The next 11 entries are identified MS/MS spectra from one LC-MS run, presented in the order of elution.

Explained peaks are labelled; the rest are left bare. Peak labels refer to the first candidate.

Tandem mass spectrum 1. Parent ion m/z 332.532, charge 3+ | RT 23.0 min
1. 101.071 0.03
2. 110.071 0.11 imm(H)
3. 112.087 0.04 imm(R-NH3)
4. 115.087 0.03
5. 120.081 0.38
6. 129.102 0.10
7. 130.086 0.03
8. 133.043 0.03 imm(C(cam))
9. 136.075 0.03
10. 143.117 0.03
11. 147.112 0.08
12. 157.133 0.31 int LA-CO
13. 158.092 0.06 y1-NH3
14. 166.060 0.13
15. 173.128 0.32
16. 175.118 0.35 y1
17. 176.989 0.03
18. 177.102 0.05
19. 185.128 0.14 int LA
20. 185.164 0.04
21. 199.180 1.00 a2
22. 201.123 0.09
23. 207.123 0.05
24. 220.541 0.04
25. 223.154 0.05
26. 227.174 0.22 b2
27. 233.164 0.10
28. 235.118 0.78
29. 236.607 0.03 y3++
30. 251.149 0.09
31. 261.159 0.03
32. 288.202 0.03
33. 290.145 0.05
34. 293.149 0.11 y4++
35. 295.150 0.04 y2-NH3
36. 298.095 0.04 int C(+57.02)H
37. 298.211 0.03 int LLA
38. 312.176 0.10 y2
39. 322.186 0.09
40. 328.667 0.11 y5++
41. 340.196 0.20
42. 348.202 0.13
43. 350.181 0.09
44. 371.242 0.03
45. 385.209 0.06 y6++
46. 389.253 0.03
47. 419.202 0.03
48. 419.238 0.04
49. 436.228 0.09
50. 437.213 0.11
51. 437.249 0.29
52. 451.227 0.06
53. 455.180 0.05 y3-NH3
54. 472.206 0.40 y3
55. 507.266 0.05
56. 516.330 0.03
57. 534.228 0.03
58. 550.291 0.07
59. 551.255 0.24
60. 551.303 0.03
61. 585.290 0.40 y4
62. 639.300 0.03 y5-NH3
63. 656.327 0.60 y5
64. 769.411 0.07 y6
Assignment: LLLAIC(+57.02)HR [99%]

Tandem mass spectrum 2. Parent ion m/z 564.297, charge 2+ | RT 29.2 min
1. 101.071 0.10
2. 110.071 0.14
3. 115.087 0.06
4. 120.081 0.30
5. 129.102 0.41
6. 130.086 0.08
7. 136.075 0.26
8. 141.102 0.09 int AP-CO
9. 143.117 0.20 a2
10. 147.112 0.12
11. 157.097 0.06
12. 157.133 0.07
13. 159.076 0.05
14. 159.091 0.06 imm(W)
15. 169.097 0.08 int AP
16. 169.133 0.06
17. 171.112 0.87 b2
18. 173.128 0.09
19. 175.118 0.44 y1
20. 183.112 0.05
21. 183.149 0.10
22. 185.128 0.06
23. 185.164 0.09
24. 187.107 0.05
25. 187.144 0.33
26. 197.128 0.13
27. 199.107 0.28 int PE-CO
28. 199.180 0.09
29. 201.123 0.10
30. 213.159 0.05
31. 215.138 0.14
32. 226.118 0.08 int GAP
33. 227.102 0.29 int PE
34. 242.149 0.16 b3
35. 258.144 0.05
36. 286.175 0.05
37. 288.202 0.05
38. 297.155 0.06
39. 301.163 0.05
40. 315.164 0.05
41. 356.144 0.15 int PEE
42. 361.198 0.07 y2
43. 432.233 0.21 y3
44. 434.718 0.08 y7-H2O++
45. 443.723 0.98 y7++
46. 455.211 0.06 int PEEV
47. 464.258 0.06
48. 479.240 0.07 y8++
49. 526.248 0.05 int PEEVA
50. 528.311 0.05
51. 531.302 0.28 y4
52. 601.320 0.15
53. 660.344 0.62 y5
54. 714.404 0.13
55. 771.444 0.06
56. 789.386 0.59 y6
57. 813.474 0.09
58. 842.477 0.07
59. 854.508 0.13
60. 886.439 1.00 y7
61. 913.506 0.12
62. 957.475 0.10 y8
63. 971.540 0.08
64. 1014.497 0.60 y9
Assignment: IGAPEEVAWR [99%]

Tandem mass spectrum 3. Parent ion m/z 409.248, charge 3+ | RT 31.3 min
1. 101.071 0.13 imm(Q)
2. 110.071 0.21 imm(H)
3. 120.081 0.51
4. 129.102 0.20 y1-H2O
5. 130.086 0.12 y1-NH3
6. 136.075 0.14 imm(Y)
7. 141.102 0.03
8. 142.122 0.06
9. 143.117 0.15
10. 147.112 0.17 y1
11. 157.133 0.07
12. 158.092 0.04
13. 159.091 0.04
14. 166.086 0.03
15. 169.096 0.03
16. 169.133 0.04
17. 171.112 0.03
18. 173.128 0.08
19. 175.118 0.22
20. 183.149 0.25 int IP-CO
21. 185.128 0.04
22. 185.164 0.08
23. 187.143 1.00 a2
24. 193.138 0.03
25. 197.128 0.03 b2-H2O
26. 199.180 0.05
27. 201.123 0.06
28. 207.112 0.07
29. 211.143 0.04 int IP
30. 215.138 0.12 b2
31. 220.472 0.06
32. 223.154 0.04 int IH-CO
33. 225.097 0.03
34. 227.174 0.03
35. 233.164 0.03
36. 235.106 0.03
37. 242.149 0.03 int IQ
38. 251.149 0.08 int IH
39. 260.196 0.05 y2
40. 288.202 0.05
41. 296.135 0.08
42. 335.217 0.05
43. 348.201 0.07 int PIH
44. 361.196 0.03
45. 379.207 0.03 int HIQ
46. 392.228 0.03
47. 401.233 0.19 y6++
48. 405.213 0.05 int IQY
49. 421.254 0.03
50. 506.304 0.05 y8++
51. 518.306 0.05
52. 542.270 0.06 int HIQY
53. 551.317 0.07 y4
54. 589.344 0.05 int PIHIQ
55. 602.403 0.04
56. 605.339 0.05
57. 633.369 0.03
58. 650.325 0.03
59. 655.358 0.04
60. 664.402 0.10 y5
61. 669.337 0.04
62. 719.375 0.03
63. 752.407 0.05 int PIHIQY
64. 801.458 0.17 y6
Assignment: TIPIHIQYLK [99%]

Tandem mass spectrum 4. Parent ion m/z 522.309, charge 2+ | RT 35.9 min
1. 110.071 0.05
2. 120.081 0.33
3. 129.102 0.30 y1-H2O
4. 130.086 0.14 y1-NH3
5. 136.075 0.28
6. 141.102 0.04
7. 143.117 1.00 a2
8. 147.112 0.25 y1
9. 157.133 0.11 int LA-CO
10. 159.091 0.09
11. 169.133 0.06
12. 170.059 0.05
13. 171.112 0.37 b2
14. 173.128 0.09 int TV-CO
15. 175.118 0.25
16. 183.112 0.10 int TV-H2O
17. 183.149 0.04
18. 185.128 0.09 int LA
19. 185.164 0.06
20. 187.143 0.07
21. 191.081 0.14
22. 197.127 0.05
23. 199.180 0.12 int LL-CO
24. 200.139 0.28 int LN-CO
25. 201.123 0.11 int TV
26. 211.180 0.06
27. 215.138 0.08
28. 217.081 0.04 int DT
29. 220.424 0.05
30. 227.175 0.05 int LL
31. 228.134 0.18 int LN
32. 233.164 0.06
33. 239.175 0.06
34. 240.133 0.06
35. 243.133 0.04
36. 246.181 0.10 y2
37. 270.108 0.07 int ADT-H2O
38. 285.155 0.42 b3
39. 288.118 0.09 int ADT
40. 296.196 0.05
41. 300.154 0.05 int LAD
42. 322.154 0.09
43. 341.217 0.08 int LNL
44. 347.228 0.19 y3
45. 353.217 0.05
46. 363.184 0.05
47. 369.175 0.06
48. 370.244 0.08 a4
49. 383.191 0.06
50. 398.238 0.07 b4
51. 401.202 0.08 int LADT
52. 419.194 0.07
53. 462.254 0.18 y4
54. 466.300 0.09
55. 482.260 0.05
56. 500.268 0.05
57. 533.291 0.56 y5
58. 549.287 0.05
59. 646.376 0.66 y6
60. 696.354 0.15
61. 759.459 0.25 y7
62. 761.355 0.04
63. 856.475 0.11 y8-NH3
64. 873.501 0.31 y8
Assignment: GLNLLADTVK [99%]

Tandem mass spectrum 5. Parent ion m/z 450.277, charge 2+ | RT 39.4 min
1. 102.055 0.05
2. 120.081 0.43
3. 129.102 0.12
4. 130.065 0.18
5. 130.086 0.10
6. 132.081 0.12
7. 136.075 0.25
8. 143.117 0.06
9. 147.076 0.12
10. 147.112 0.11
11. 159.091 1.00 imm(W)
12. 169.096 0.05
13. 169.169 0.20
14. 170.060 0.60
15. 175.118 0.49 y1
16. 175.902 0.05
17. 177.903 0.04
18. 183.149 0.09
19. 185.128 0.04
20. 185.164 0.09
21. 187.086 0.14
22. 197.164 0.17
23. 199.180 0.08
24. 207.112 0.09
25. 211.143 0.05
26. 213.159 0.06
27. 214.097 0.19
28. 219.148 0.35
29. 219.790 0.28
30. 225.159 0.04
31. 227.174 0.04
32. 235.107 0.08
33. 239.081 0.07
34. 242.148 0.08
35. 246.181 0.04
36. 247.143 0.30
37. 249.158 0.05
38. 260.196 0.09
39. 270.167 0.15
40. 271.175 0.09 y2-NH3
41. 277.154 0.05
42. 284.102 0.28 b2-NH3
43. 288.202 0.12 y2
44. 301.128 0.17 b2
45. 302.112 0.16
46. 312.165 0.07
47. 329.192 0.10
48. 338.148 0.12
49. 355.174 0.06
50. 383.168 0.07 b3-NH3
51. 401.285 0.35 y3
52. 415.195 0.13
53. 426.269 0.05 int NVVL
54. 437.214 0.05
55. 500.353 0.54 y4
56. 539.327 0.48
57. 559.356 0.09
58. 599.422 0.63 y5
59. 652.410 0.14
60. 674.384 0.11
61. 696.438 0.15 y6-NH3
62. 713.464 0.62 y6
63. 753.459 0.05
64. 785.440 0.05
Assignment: WNVVLLR [99%]

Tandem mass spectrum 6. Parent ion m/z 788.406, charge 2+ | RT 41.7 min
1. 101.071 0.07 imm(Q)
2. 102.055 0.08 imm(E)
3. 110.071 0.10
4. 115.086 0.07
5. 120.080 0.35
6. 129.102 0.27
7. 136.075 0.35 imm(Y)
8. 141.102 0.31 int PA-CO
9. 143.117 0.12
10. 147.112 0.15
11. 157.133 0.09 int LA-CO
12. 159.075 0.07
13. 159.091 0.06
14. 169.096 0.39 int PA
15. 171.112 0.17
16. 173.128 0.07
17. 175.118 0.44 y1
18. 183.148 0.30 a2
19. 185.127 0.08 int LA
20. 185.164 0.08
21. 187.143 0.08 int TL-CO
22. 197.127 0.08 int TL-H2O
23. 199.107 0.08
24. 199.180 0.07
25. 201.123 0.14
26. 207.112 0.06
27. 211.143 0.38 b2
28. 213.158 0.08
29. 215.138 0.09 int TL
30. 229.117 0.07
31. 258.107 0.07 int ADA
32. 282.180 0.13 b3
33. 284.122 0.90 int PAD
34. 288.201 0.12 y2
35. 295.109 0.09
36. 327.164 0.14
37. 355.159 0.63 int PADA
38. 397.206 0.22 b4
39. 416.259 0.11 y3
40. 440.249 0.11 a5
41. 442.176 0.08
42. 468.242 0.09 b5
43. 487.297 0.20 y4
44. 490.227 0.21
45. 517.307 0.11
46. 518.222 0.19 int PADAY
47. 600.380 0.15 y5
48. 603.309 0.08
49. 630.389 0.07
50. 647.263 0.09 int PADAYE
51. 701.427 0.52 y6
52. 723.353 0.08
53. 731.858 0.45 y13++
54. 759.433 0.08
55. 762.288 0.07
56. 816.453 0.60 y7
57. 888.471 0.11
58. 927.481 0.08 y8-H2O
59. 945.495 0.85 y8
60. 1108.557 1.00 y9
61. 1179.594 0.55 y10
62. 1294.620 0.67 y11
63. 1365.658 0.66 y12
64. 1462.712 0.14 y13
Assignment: IPADAYEDTLAQLR [99%]

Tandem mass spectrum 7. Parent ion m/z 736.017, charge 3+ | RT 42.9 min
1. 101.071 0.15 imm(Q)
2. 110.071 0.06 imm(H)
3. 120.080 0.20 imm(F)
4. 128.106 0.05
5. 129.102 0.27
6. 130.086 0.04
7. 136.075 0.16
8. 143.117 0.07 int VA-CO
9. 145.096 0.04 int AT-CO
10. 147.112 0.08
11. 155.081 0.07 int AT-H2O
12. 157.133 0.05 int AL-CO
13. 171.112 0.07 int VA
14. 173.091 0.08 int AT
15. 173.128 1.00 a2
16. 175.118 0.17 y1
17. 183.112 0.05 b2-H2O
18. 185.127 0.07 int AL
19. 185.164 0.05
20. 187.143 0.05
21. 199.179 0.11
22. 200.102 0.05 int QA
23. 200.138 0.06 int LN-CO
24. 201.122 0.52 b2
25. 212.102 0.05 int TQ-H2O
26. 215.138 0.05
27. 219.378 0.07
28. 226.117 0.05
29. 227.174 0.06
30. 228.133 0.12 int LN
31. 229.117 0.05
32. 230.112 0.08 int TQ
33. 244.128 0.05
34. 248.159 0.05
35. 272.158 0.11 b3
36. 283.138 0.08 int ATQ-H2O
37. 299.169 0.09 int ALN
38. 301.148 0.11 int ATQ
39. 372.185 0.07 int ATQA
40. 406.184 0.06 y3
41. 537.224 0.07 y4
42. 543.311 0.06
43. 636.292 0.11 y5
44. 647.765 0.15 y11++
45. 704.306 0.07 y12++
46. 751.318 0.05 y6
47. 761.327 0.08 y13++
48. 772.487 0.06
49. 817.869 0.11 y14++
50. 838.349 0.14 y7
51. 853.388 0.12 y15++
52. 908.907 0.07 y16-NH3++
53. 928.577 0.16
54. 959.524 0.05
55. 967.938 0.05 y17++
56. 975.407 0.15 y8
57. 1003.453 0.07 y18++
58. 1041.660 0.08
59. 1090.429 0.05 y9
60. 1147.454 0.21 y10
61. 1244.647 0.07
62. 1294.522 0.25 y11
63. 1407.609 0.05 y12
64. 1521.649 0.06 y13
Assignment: TVATQALNIFGDHSDVMAC(+57.02)R [99%]

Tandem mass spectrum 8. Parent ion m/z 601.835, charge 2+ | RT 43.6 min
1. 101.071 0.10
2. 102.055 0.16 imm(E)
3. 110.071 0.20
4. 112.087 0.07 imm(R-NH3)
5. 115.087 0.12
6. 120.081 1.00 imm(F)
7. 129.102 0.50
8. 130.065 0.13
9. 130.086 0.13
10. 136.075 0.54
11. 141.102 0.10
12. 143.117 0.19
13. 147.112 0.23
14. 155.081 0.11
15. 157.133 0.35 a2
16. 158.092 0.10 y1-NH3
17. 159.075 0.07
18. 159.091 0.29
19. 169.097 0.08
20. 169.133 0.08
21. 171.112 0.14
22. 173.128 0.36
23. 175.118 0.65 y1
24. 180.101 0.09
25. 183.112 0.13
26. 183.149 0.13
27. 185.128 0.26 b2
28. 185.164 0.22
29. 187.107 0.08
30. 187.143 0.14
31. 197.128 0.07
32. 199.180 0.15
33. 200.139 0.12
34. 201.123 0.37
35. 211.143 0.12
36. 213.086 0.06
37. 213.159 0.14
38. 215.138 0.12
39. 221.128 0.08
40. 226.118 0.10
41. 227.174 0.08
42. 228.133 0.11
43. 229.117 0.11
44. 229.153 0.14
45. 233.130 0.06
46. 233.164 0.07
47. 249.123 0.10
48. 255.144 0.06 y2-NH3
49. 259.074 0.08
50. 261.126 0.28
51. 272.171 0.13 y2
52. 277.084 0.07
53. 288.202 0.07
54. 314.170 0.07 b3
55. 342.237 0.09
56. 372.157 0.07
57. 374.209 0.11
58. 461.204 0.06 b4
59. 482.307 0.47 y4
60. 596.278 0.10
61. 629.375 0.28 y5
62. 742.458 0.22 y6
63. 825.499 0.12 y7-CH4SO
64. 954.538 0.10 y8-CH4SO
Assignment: ALEM(+15.99)IFPLPR [99%]

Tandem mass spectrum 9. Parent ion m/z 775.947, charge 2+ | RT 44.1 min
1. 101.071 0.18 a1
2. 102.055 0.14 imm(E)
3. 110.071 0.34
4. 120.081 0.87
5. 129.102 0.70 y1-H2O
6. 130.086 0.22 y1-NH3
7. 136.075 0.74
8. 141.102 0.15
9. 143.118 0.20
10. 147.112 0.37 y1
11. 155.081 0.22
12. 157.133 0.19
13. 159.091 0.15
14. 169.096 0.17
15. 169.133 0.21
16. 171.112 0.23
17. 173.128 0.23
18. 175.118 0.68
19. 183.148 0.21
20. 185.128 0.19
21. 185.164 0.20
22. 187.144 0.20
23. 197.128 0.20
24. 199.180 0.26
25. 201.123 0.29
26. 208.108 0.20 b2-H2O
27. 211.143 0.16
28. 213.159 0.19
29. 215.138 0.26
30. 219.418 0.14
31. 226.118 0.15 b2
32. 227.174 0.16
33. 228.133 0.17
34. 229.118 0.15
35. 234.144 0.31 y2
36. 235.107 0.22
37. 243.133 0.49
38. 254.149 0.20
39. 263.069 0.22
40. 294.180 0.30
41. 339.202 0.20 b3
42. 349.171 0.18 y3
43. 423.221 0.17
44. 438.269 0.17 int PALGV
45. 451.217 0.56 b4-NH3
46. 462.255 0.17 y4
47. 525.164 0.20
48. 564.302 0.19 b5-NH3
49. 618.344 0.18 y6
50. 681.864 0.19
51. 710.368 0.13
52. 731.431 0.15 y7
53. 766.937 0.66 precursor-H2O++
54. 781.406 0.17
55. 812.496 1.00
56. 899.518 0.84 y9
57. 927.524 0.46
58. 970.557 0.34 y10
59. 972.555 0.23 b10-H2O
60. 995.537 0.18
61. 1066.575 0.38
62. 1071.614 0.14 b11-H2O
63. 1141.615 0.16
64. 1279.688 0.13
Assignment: QPIELAPALGVIDSK [99%]

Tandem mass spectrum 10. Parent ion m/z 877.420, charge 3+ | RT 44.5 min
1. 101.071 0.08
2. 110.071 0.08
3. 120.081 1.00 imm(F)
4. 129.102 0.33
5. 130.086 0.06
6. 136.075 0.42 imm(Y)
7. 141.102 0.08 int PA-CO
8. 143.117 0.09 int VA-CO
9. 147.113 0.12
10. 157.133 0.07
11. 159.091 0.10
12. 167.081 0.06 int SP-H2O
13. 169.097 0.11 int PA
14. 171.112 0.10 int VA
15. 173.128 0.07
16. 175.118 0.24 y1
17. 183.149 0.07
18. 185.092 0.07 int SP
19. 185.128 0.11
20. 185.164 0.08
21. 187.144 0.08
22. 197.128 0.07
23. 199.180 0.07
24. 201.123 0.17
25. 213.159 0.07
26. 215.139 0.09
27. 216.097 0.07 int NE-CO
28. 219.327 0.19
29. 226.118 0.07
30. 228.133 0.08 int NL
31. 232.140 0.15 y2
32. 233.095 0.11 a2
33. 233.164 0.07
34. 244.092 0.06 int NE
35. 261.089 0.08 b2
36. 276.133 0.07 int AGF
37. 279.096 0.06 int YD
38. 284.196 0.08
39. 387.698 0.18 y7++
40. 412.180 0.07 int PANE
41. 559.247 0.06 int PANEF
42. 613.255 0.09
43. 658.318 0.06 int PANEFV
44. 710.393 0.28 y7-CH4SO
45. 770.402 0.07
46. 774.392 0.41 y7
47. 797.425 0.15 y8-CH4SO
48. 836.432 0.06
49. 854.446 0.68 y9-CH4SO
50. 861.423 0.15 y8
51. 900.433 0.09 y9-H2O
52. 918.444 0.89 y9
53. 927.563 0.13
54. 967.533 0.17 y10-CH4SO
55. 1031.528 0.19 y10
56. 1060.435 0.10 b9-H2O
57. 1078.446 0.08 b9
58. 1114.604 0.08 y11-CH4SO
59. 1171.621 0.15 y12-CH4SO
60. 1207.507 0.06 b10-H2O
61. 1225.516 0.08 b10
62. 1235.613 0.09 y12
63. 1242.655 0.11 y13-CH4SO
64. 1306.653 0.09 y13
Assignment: EMYDKPANEFVAGFIGSPAM(+15.99)NLGR [90%]

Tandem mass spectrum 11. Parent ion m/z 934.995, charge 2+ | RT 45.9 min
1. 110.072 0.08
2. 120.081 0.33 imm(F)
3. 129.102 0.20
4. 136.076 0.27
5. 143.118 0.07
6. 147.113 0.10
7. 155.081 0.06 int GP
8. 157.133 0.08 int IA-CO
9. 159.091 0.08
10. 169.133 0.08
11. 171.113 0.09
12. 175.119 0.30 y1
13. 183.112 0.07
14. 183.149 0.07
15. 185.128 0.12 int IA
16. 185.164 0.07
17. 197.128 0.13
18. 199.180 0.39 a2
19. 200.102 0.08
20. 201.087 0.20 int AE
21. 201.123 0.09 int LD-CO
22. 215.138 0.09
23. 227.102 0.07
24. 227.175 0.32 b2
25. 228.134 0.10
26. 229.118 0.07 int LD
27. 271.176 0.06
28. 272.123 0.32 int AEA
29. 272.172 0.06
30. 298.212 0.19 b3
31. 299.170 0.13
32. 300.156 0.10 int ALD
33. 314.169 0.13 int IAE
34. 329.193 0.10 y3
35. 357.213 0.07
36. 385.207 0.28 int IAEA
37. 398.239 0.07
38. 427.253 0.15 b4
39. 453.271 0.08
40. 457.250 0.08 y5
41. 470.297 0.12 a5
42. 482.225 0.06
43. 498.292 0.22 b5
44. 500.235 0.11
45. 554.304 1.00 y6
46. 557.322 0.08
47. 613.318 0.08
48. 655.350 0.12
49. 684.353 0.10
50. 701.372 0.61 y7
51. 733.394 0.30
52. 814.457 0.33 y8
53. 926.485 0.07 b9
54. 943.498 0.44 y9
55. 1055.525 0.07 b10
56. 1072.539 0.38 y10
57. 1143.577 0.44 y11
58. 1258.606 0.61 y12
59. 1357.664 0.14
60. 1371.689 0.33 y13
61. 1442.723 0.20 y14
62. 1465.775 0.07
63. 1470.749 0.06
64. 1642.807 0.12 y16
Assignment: LIAEALDAEEIFPAGPGR [99%]

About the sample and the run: The sample: organism: Homo sapiens; material: ancient dental calculus; protein fraction: insoluble (GuHCl). Enzyme: trypsin.